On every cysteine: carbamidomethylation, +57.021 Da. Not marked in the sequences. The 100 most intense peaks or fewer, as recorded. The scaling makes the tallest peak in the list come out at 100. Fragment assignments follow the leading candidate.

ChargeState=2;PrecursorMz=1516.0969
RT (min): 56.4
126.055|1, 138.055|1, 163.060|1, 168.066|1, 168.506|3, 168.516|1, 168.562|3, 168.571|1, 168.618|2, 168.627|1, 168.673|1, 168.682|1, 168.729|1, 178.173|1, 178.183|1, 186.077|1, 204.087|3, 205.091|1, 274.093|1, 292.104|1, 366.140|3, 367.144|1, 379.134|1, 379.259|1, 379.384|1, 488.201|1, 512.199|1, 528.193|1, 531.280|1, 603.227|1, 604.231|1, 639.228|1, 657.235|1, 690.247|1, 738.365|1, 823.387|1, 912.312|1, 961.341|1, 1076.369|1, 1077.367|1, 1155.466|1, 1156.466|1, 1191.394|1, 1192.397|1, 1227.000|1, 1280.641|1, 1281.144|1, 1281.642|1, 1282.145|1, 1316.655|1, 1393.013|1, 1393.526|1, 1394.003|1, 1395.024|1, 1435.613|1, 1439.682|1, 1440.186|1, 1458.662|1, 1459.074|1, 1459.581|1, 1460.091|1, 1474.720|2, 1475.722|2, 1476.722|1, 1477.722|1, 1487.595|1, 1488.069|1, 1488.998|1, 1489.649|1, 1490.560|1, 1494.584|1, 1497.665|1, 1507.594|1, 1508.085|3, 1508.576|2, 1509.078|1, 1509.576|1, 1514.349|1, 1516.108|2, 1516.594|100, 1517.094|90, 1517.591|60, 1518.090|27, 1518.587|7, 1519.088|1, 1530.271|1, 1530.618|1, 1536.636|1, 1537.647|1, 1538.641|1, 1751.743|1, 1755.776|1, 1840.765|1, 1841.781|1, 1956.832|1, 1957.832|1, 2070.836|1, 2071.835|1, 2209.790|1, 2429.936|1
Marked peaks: 488.201 b4, 531.280 y5, 603.227 b5, 604.231 b5 iso1, 823.387 y7, 961.341 b9, 1076.369 b10, 1077.367 b10 iso1, 1155.466 y10, 1156.466 y10 iso1, 1191.394 b11, 1192.397 b11 iso1, 1507.594 p-NH3^2+, 1508.085 p-NH3^2+ iso1, 1508.576 p-NH3^2+ iso2, 1509.078 p-NH3^2+ iso3, 1751.743 y15-H2O, 2070.836 y18, 2071.835 y18 iso1
Peptide candidates:
1. DKEDDGGEDDDANCNLICGDEYGPETK (fairly confident)
Molecular formula: C119H179N33O56S2 | Explained intensity: 3% | Neutral mass: 3030.179 Da | Residues whose order the peaks leave open: D1-D4, G6-D9, A12-I17, C18-D20, E21-Y22, G23-K27

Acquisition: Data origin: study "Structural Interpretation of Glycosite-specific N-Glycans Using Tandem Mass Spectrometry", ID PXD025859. Sample conditions: organism: Mus musculus; material: brain; treatment: untreated; extract: MAX glycopeptide enrichment. Proteolytic enzyme: trypsin. Spectra from Orbitrap Fusion Lumos, fragmentation method HCD.